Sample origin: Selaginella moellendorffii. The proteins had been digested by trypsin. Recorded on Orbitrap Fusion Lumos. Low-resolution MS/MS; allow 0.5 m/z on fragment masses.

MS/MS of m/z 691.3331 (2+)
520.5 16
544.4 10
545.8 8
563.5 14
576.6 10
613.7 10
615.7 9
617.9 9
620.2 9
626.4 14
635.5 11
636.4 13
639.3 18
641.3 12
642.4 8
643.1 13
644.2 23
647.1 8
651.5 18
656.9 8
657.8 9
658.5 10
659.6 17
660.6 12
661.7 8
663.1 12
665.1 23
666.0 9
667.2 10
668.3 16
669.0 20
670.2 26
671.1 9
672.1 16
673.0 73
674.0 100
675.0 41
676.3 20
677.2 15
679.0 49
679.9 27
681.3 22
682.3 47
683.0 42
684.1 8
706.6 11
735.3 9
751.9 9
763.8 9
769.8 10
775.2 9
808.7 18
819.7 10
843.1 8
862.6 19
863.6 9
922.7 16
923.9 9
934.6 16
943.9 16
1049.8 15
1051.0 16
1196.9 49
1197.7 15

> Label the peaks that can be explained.
y6	520.5
y7	635.5
y8	706.6
y9	819.7
y10	934.6
y12	1196.9
y13++	663.1
b5	563.5
b8	862.6
b6-H2O	658.5
precursor-H2O++	682.3
b8 13C	863.6
y12 13C	1197.7

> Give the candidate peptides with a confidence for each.
GKFDDLADSAGSAK (confident)